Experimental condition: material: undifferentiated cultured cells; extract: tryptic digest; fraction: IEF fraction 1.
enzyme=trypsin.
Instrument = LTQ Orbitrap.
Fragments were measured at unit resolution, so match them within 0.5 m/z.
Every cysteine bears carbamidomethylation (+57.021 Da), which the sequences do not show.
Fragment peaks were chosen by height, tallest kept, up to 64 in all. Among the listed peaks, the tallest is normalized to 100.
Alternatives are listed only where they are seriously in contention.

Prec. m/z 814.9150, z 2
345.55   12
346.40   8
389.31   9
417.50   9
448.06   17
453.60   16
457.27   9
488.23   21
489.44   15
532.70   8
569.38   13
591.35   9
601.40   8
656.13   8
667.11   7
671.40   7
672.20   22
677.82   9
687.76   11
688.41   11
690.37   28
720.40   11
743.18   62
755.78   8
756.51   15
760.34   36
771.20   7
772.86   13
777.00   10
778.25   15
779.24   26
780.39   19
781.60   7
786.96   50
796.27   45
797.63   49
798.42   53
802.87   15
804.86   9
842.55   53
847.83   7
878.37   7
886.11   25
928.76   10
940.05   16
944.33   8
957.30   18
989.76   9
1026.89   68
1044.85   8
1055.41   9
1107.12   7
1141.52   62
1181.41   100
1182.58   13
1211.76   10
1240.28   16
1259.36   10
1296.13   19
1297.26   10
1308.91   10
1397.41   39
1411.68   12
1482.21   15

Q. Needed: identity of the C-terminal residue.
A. K, lysine.

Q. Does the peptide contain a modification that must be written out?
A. No.

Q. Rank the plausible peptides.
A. ACTDPELVAAIVGNAK
Reliability: 99%

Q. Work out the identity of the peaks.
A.
y5: 488.23
y6: 601.40
y7: 672.20
y8: 743.18
y9: 842.55
y12: 1181.41
y12²⁺: 591.35
y14: 1397.41
y15²⁺: 779.24
b4: 448.06
b7: 786.96
b8: 886.11
b9: 957.30
b11: 1141.52
b12: 1240.28
b6-H2O: 656.13
y12 M+1: 1182.58

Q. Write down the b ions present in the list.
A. b4, b7, b8, b9, b11 and b12.

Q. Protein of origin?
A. CCHC-type domain-containing protein (OsJ_36526, A3CIH4), residues 1137 to 1152; the same sequence is also encoded elsewhere (other genes: 2).

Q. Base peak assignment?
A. The peak at m/z 1181.41 comes from y12, that is, the last 12 residues (PELVAAIVGNAK), charge 1+.

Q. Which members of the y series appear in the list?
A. y5, y6, y7, y8, y9, y12, y14 and y15.